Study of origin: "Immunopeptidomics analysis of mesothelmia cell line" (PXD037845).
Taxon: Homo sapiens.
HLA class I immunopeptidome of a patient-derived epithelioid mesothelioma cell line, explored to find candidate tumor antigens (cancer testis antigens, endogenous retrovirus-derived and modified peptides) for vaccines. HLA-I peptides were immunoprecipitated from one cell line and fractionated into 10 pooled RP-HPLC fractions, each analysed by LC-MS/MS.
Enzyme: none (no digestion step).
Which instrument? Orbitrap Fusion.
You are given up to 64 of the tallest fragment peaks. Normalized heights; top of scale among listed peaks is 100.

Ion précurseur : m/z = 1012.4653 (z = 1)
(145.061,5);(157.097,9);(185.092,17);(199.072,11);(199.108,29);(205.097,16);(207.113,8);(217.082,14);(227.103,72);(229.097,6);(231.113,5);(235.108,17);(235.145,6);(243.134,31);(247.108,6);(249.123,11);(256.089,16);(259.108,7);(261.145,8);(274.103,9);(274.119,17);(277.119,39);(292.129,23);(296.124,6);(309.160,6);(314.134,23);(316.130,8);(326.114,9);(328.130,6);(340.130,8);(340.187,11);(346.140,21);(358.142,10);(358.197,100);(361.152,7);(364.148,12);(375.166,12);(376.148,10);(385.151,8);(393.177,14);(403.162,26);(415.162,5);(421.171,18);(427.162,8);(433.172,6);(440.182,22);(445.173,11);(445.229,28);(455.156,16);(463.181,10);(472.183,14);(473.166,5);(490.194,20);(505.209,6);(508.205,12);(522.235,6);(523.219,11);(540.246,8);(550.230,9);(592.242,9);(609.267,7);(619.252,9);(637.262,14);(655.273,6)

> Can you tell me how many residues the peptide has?
9 residues in total.

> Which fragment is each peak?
[(205.097, "b2"), (243.134, "y2-H2O"), (261.145, "y2"), (274.103, "internal GSE"), (292.129, "b3"), (296.124, "internal SPE-H2O"), (314.134, "internal SPE"), (340.187, "y3-H2O"), (346.140, "internal SEF-H2O"), (358.197, "y3"), (364.148, "internal SEF"), (393.177, "a4"), (403.162, "b4-H2O"), (421.171, "b4"), (445.229, "y4"), (550.230, "b5-H2O"), (637.262, "b6-H2O"), (655.273, "b6")]

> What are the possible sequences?
FGSEFSPEL
Probability: 99%
Could also be: none close

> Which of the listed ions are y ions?
y2, y3 and y4.

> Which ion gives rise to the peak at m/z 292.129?
The peak at m/z 292.129 belongs to b3, i.e. the first 3 residues (FGS), charge 1+.

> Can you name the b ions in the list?
b2, b3, b4 and b6.

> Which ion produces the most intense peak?
m/z 358.197 represents y3, namely the last 3 residues (PEL), charge 1+.